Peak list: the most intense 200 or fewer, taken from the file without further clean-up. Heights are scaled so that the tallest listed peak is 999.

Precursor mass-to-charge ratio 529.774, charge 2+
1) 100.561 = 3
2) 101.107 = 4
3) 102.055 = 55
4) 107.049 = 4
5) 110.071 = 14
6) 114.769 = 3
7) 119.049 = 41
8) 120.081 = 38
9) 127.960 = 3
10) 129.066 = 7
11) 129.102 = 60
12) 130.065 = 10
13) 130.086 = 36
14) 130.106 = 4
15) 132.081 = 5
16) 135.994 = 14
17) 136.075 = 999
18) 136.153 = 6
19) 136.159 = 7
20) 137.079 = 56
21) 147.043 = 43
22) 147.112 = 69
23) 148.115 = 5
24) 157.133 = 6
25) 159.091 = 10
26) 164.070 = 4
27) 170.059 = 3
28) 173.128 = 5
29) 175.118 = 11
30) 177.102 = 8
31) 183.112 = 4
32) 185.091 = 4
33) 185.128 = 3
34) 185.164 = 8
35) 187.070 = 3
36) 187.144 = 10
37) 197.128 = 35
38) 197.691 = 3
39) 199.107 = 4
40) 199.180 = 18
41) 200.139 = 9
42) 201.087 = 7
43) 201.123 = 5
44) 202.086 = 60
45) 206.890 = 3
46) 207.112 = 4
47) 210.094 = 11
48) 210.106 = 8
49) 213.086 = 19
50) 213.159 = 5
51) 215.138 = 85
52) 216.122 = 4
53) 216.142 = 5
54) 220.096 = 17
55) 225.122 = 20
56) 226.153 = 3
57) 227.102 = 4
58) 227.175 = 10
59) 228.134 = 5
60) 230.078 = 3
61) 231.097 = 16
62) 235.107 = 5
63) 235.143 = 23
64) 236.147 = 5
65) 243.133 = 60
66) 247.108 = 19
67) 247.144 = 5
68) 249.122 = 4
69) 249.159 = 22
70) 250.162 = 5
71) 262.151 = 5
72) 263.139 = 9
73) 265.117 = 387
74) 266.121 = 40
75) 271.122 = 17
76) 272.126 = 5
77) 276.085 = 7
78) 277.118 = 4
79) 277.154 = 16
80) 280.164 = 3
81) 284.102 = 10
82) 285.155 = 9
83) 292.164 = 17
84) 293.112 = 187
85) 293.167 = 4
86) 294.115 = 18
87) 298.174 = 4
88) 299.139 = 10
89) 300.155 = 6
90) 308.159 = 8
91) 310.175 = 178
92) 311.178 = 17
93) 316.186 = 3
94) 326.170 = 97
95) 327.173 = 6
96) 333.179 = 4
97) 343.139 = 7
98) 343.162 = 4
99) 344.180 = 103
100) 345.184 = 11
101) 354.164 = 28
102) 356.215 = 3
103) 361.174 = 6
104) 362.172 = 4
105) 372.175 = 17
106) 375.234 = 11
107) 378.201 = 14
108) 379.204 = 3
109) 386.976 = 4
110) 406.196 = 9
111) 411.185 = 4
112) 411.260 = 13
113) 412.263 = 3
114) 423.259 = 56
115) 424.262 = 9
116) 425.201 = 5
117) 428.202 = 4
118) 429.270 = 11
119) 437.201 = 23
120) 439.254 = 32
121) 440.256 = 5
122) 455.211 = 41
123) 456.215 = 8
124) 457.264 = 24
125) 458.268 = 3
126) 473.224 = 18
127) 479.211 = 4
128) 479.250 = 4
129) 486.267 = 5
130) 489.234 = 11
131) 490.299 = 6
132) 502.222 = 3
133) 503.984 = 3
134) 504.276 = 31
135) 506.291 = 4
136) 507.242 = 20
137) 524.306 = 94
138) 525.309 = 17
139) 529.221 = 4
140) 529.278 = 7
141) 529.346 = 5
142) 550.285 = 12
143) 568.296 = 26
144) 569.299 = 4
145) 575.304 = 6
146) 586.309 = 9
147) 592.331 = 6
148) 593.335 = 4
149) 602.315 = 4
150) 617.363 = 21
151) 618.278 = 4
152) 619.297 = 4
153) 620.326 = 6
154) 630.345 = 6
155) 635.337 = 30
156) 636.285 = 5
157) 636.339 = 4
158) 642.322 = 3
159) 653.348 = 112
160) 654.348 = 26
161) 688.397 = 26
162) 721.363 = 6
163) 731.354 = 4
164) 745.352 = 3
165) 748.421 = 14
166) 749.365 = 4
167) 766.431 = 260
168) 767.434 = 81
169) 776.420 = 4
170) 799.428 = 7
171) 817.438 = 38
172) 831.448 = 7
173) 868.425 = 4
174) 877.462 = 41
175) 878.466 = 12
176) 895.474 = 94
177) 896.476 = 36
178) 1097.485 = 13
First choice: YEIETLYK [near certain, 99%]
Molecular formula: C50H75N9O16
Theoretical neutral mass: 1057.5332 Da
Intensity explained: 77%
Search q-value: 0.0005
Precursor neutral mass: 1057.533 Da
Order taken from the database: none
Peak identities: 101.107 -> imm. K, 102.055 -> imm. E, 129.102 -> y1-H2O, 130.086 -> y1-NH3, 130.106 -> y1-H2O+i, 136.075 -> imm. Y, 137.079 -> imm. Y+i, 147.112 -> y1, 148.115 -> y1+i, 187.144 -> TL-CO internal, 197.128 -> TL-H2O internal, 213.086 -> ET-H2O internal, 215.138 -> TL internal, 216.142 -> TL internal+i, 225.122 -> EI-H2O internal, 231.097 -> ET internal, 243.133 -> EI internal, 249.159 -> LY-CO internal, 250.162 -> LY-CO internal+i, 265.117 -> a2, 266.121 -> a2+i, 277.154 -> LY internal, 292.164 -> y2-H2O, 293.112 -> b2, 293.167 -> y2-H2O+i, 294.115 -> b2+i, 310.175 -> y2, 311.178 -> y2+i, 326.170 -> IET-H2O internal, 327.173 -> IET-H2O internal+i, 344.180 -> IET internal, 345.184 -> IET internal+i, 354.164 -> EIE-H2O internal, 372.175 -> EIE internal, 378.201 -> a3, 379.204 -> a3+i, 406.196 -> b3, 423.259 -> y3, 424.262 -> y3+i, 457.264 -> IETL internal, 458.268 -> IETL internal+i, 473.224 -> EIET internal, 506.291 -> y4-H2O, 507.242 -> ETLY internal, 524.306 -> y4, 525.309 -> y4+i, 618.278 -> b5-H2O, 635.337 -> y5-H2O, 636.285 -> b5, 636.339 -> y5-H2O+i, 653.348 -> y5, 654.348 -> y5+i, 731.354 -> b6-H2O, 748.421 -> y6-H2O, 749.365 -> b6, 766.431 -> y6, 767.434 -> y6+i, 877.462 -> y7-H2O, 878.466 -> y7-H2O+i, 895.474 -> y7, 896.476 -> y7+i

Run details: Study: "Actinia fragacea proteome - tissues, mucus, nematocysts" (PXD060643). The sample was sourced from Actinia fragacea. Digestion was done with trypsin. Tandem mass spectra were obtained on Q Exactive HF.